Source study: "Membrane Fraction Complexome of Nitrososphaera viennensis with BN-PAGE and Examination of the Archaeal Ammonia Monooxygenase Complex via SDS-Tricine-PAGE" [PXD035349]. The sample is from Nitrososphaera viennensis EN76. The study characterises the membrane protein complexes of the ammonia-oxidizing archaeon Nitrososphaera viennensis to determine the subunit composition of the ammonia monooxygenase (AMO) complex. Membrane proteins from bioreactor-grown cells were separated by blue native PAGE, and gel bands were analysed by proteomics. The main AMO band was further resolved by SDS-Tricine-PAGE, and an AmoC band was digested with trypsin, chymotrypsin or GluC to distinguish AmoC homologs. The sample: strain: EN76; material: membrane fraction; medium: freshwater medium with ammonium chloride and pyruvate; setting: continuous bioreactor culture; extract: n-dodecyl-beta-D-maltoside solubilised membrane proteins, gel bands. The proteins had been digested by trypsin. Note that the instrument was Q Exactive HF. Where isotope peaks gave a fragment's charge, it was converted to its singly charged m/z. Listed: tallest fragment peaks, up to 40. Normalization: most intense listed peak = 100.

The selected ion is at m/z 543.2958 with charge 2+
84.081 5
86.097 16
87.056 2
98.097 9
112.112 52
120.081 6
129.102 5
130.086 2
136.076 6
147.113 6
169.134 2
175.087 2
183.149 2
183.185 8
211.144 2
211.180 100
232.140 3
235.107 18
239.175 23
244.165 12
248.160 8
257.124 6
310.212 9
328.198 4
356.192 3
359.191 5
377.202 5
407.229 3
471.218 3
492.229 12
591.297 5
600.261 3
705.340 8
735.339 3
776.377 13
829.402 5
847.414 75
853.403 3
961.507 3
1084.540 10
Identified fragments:
immonium K-NH3 84.081
immonium L/I 86.097
immonium N 87.056
a1 98.097
y1-H2O 129.102
y1-NH3 130.086
y1 147.113
a2 211.180
b2 239.175
y2 248.160
int(AAN) 257.124
b3 310.212
int(AANV) 356.192
y3-H2O 359.191
y3 377.202
y4 492.229
y5 591.297
y6 705.340
y7 776.377
y8-H2O 829.402
y8 847.414
Candidates, best first:
1) [Delta:H(2)C(2)]-VIAANVDETK | 80%